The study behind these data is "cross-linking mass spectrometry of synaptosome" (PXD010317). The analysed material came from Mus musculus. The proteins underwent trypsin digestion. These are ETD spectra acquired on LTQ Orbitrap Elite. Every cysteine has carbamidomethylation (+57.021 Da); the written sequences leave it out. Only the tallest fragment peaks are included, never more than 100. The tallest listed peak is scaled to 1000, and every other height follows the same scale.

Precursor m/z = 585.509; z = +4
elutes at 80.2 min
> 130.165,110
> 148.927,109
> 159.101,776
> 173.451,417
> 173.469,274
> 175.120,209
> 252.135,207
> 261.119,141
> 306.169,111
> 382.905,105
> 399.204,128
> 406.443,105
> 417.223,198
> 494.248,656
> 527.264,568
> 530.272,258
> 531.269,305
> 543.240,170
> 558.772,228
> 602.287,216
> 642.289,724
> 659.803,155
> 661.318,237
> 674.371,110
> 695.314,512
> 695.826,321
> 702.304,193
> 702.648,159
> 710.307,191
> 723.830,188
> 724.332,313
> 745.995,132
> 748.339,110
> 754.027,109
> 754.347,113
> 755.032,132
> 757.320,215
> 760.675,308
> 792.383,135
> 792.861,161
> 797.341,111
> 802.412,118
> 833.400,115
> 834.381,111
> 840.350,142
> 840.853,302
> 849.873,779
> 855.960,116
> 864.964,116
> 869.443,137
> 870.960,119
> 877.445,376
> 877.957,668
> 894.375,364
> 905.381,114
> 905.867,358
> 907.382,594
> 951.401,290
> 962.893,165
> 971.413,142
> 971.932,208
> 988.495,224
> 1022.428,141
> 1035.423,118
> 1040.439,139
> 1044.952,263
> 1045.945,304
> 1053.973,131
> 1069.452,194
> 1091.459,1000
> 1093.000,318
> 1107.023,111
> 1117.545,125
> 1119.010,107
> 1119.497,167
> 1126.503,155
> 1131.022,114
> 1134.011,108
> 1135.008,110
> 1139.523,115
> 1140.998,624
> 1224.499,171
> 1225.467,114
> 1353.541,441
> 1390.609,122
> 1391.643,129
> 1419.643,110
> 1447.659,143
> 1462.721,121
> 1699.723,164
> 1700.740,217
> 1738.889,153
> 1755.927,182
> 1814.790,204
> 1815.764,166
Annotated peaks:
159.101 z1
175.120 y1
252.135 c2
306.169 z2
399.204 c3
494.248 z8(2+)
527.264 c4
558.772 z9(2+)
602.287 z10(2+)
642.289 c5
659.803 z11(2+)
674.371 z5+H
695.314 z12(2+)
723.830 z13(2+)
724.332 z13(2+)+i
745.995 z19(3+)
757.320 c6
802.412 z6
849.873 z15(2+)
894.375 c7
907.382 z16(2+)
951.401 c8
971.413 z17(2+)
988.495 z8+H
1022.428 c9
1044.952 z18(2+)
1091.459 c19(2+)
1117.545 z9+H
1224.499 c11
1353.541 c12
1447.659 z13+H
What it could be:
  SFFQDDHGADSENAENRPFR (99%)
Modified residues: none | Chemical formula: C99H139N31O36 | Share of listed intensity explained: 46% | Cleavages seen: 15 of 19 | Protein match: Proline-rich coiled-coil 2B (Prrc2b, F8WHT3) | Position in protein: 1291-1310